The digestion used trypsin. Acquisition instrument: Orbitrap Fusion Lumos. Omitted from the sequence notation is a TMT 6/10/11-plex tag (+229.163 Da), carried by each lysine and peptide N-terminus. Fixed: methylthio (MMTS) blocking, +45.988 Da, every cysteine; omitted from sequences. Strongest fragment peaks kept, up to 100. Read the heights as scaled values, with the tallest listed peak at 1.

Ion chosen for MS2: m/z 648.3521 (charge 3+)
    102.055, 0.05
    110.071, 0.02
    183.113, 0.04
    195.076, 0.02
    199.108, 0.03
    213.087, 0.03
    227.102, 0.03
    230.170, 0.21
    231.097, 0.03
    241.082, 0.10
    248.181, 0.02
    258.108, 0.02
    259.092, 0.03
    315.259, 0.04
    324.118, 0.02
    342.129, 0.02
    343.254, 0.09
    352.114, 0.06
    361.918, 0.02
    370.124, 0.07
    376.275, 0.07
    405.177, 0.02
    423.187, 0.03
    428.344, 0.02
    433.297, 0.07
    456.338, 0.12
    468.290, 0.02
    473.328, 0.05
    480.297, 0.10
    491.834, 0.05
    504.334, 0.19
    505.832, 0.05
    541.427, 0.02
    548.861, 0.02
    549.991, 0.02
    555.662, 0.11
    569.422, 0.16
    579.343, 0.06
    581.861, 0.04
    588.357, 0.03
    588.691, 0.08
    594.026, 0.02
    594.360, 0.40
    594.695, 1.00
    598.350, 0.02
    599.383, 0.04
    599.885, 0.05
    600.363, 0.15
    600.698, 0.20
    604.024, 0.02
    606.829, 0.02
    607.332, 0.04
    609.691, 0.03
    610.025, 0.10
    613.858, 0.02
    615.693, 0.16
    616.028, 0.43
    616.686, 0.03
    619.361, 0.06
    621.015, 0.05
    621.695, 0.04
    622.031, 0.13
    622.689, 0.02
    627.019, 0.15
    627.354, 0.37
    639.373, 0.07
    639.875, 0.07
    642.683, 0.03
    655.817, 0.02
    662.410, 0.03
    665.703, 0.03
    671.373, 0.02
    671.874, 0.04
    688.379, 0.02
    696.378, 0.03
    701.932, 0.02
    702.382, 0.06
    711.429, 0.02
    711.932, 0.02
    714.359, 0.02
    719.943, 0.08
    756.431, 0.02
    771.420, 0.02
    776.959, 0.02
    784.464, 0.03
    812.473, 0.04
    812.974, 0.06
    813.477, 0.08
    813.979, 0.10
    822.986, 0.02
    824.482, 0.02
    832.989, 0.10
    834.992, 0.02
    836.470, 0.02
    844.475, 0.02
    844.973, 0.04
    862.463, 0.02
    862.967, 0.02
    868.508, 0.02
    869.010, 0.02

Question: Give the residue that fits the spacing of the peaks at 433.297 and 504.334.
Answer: Gap: 71.037 | Match: alanine (A) | Residue mass: 71.037

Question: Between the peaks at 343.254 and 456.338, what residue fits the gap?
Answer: Between the peaks lies a gap of 113.084, matching leucine or isoleucine (L/I), for which the residue mass is 113.084.

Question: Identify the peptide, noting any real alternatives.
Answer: LLIPSTRM[Oxidation]S[Phospho]DAGK
Reliability: good
Alternative assignments: none in contention

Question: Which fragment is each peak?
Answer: 230.17: cleaved tag, 315.26: a1+, 343.25: b1+, 376.28: y1+, 428.34: a2+, 433.30: y2+, 456.34: b2+, 504.33: y3+, 505.83: b7++, 541.43: a3+, 569.42: b3+, 613.86: b9-H3PO4++, 615.69: precursor-H3PO4+++, 619.36: y4+, 627.02: precursor-CH4SO+++, 642.68: precursor-NH3+++, 671.37: b10-H3PO4++, 688.38: y5-H3PO4+

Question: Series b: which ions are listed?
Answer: b1, b2, b3 and b7.

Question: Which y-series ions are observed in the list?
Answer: y1, y2, y3 and y4.

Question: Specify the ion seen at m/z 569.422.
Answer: That peak, m/z 569.422, is b3+: the first 3 residues (LLI), charge 1+.